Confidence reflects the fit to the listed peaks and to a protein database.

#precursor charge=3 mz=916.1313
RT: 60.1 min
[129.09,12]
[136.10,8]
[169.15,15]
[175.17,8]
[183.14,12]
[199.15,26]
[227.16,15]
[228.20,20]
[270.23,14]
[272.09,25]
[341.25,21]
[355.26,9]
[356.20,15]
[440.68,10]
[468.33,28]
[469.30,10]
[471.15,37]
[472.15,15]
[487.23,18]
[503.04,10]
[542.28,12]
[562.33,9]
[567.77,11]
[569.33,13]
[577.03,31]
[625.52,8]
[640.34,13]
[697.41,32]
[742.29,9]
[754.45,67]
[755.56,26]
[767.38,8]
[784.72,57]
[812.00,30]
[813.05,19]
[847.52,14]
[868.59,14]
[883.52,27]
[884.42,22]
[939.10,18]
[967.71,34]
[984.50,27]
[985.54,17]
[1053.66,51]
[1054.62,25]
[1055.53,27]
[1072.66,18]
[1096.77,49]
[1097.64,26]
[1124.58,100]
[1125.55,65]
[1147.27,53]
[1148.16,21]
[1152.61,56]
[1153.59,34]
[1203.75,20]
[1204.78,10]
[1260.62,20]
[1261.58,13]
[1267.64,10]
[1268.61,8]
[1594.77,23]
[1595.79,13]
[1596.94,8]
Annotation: [(136.10, "y2++"), (175.17, "y1"), (199.15, "a2"), (227.16, "b2"), (272.09, "y2"), (355.26, "b3"), (468.33, "y4"), (469.30, "y4 13C"), (567.77, "y12-H2O++"), (569.33, "y5"), (577.03, "y12++"), (625.52, "y13-H2O++"), (640.34, "y6"), (697.41, "y7"), (754.45, "y8 or b6"), (812.00, "y16++"), (847.52, "y17++"), (883.52, "y9"), (984.50, "y10"), (985.54, "y10 13C"), (1053.66, "b8"), (1054.62, "b8 13C"), (1055.53, "y11"), (1124.58, "b9"), (1125.55, "b9 13C"), (1152.61, "y12"), (1153.59, "y12 13C"), (1203.75, "b10-H2O"), (1204.78, "b10-H2O 13C"), (1260.62, "y23++"), (1267.64, "y13"), (1268.61, "y13 13C"), (1594.77, "b13"), (1595.79, "b13 13C")]
Sequence: LIQQDRLWAPEEDPATEGGATPVPR, near certain
Modifications: none; Molecular formula: C120H188N34O40; Explained intensity: 59%; Protein match: Capping protein, Arp2/3 and myosin-I linker protein 2 (CARMIL2, Q6F5E8); Organism: Homo sapiens; Precursor neutral mass: 2745.372 Da

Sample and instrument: The sample derives from Homo sapiens. Digestion was done with trypsin. MS2 spectra: HCD, acquired on Orbitrap Fusion. Fragment m/z values are accurate only to about 0.5.